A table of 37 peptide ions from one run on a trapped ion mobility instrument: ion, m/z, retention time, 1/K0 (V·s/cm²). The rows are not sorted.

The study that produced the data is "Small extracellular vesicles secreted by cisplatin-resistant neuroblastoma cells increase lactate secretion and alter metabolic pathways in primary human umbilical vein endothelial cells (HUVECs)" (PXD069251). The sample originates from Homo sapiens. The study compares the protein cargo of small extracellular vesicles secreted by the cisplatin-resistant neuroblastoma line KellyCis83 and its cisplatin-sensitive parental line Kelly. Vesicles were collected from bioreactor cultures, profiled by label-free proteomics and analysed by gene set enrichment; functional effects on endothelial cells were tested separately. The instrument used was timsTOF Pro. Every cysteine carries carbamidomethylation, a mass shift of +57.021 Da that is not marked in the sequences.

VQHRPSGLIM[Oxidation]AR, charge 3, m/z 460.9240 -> 1/K0 0.821, RT 10.1 min
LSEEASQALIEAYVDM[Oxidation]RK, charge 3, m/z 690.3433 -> 1/K0 0.962, RT 37.2 min
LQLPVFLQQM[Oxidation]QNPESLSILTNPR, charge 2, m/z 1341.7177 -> 1/K0 1.352, RT 53.5 min
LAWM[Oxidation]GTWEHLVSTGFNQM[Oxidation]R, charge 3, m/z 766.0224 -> 1/K0 0.919, RT 44.5 min
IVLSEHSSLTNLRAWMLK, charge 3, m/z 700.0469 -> 1/K0 0.946, RT 40.5 min
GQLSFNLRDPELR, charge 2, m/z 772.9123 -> 1/K0 1.061, RT 32.3 min
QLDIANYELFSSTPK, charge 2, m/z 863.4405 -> 1/K0 1.120, RT 42.8 min
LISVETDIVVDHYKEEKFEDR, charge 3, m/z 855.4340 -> 1/K0 1.060, RT 31.3 min
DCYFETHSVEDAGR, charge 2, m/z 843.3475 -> 1/K0 1.090, RT 21.3 min
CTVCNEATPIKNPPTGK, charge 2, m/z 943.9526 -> 1/K0 1.119, RT 15.3 min
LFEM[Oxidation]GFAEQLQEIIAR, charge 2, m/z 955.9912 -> 1/K0 1.164, RT 54.7 min
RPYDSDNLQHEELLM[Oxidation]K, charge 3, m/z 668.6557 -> 1/K0 0.908, RT 19.7 min
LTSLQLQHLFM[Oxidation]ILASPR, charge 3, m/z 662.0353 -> 1/K0 0.948, RT 53.0 min
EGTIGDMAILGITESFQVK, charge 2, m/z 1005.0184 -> 1/K0 1.187, RT 56.0 min
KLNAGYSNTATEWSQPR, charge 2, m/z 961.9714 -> 1/K0 1.138, RT 20.2 min
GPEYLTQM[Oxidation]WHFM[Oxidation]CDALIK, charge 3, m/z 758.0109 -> 1/K0 0.970, RT 41.0 min
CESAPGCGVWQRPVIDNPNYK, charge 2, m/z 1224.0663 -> 1/K0 1.230, RT 28.2 min
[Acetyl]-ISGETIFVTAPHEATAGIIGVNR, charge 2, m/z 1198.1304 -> 1/K0 1.368, RT 44.6 min
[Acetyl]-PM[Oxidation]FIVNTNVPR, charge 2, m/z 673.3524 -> 1/K0 1.003, RT 33.0 min
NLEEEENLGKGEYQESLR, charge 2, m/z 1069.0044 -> 1/K0 1.198, RT 24.8 min
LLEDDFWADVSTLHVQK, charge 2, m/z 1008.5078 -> 1/K0 1.277, RT 46.9 min
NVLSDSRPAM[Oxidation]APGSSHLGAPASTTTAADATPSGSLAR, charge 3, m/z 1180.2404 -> 1/K0 1.108, RT 25.1 min
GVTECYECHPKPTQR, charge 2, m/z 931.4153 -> 1/K0 1.114, RT 10.2 min
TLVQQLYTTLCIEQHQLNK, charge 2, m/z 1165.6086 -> 1/K0 1.385, RT 49.6 min
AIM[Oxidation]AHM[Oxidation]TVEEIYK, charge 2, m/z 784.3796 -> 1/K0 1.056, RT 18.9 min
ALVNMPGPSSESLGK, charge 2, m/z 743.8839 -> 1/K0 1.058, RT 31.4 min
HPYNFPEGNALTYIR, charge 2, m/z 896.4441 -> 1/K0 1.113, RT 34.2 min
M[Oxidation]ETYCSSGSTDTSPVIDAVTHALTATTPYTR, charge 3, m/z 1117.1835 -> 1/K0 1.098, RT 50.8 min
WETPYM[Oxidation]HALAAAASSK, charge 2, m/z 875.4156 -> 1/K0 1.102, RT 29.0 min
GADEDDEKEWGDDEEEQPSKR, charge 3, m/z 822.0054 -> 1/K0 0.972, RT 13.4 min
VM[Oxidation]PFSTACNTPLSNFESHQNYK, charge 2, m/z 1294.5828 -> 1/K0 1.298, RT 33.3 min
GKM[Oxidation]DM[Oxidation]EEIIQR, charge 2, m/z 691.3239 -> 1/K0 0.973, RT 12.0 min
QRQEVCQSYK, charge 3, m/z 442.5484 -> 1/K0 0.739, RT 7.8 min
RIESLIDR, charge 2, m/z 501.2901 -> 1/K0 0.849, RT 17.3 min
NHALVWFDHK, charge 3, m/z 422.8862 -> 1/K0 0.747, RT 21.3 min
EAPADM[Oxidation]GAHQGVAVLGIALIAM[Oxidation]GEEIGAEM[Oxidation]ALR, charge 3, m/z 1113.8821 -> 1/K0 1.323, RT 56.5 min
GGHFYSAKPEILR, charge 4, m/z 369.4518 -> 1/K0 0.740, RT 18.3 min